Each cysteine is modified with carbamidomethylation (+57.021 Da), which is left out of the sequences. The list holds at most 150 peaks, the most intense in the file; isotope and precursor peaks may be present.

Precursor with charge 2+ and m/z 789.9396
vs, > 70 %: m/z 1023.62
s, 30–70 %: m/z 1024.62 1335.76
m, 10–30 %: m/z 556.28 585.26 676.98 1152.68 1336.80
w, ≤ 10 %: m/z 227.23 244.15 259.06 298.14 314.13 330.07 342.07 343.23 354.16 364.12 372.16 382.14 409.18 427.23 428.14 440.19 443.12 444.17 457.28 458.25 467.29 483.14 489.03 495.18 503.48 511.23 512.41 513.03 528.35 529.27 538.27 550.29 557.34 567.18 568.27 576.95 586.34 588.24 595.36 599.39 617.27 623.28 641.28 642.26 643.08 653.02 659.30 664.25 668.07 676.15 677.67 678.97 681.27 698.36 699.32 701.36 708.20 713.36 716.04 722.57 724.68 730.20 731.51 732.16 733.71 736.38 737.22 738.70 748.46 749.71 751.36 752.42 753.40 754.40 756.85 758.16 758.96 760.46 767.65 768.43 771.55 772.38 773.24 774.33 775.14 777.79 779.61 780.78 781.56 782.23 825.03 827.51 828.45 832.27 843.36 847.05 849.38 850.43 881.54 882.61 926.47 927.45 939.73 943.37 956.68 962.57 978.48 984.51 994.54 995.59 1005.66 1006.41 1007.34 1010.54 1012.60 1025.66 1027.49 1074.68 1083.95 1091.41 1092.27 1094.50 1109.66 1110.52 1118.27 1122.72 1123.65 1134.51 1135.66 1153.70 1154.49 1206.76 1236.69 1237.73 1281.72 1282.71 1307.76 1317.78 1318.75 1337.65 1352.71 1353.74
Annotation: y2 (244.15) | b4-H2O (409.18) | b4 (427.23) | b4 M+1 (428.14) | y4 (457.28) | y4 M+1 (458.25) | y9++ (512.41) | a5 (528.35) | b5-H2O (538.27) | b5 (556.28) | b5 M+1 (557.34) | y10++ (576.95) | y5 (585.26) | y5 M+1 (586.34) | y12++ (676.98) | y6 (698.36) | y6 M+1 (699.32) | b7 (752.42) | b7 M+1 (753.40) | y7 (827.51) | y7 M+1 (828.45) | b8 (881.54) | b8 M+1 (882.61) | y8 (926.47) | y8 M+1 (927.45) | b9 (994.54) | b9 M+1 (995.59) | y9 (1023.62) | y9 M+1 (1024.62) | b10 (1122.72) | b10 M+1 (1123.65) | y10 (1152.68) | y10 M+1 (1153.70) | b11 (1236.69) | b11 M+1 (1237.73) | y11 (1281.72) | y11 M+1 (1282.71) | b12-NH3 (1318.75) | b12 (1335.76) | b12 M+1 (1336.80) | y12 (1352.71) | y12 M+1 (1353.74)
Ranking:
  LLAEEPVEIQNVPK [99%]
Modified residues: none | Mass error: -1.2 ppm | Cleavages seen: 11 of 13 | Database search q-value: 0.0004 | Protein's organism: Escherichia coli | Precursor neutral mass: 1577.865 Da | Specificity: one end was not made by the enzyme | Order taken from the database: P13-K14

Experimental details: Sample species: Escherichia coli. Sample conditions: method: C18 nanoLC, Orbitrap Fusion Lumos, positive mode, DDA CID. Proteins were cut into peptides with trypsin. Fragmented using CID. Fragment m/z values are accurate only to about 0.5.